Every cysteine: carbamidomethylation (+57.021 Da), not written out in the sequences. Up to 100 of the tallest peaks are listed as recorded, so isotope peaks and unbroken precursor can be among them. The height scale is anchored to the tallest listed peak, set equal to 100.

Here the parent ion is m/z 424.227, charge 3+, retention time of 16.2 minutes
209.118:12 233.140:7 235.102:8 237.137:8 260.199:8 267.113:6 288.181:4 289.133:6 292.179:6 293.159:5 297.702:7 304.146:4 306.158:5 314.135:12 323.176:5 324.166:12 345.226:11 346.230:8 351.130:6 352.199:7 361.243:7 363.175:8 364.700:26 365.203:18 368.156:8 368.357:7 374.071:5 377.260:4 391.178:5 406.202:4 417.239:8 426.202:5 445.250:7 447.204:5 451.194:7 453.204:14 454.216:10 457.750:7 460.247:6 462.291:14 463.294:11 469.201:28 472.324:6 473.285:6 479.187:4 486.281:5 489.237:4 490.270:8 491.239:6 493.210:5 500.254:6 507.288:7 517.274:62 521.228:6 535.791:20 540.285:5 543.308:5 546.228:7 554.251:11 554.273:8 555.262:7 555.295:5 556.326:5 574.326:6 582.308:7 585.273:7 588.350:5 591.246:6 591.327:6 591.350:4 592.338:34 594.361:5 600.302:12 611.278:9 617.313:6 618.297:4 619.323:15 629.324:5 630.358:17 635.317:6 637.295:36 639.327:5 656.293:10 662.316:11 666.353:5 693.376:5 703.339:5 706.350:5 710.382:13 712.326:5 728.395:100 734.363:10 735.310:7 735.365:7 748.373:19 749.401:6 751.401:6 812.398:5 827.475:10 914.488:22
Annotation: 728.40: y6, 469.20: int. HETT, 364.70: y6++, 914.49: y8, 535.79: y10++, 365.20: y6++ iso1, 462.29: y4, 710.38: y6-H2O, 324.17: int. SVH, 662.32: b7-H2O, 827.48: y7, 260.20: y2, 368.16: int. HET, 457.75: y8++, 507.29: y9++, 361.24: y3, 591.33: y5, 306.16: int. SVH-H2O, 426.20: b5-H2O
Top hit: EAGVSVHETTLK - 99%
Mods: none
Bonds covered: 9 of 11
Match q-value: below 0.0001
Source protein: Probable branched-chain-amino-acid aminotransferase (BruAb2_0559, Q578F8)
Location: 224-235
Taxon: Brucella abortus
Residues the ladder does not order: E1-A2, L11-K12
Probable second peptide in the scan: ESLGDAVR/2 at m/z 423.72, with 345.23: y3, 460.25: y4, 517.27: y5, 630.36: y6

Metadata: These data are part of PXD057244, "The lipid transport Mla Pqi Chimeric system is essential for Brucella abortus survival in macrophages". Species of origin: Brucella abortus. Sample details: material: cell lysate; extract: Strep-tag affinity pull-down of MpcA (MagStrep XT beads). The sample was digested using trypsin. These spectra were measured on timsTOF Pro.